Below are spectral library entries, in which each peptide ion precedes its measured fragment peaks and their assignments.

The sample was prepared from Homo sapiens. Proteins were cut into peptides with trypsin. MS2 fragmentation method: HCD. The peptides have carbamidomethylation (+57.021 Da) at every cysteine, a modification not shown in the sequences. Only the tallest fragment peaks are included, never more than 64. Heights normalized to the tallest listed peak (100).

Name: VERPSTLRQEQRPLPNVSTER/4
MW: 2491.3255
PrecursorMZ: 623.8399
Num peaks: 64
101.071 16 imm. Q
102.055 16 imm. E
110.072 51
115.087 15
120.081 50
129.066 13
129.102 100
130.086 15
136.076 31
145.097 16
147.113 17
155.081 15
158.092 19 y1-NH3
169.060 12
175.119 90 y1
177.102 22
186.086 16
201.123 23 a2
212.103 11
213.086 20
221.084 30
225.042 27
226.119 17
239.094 31
295.103 22
312.154 14
369.123 13
385.218 16 b3
470.272 15 b8(2+)
492.241 23 y4
535.943 21
566.806 26
567.060 16
567.314 27
598.822 18 b10(2+)
600.317 12
612.829 12
613.080 12
616.337 13
619.588 18
634.678 12 b16(3+)
648.854 22 y11(2+)
670.350 12 b6
697.370 14
703.382 27 y18(3+)
705.351 19 y6
732.389 30 b12-NH3(2+)
749.739 13
754.878 14
773.411 28 b20(3+)
777.405 17 y13(2+)
778.398 12
779.412 12
780.081 12
792.755 24
802.407 36 y7
803.408 60
823.453 12
837.462 18 b14-NH3(2+)
837.955 23
849.409 20
984.970 19
1012.543 23 y9
1096.521 16
Reliability: secure, 99%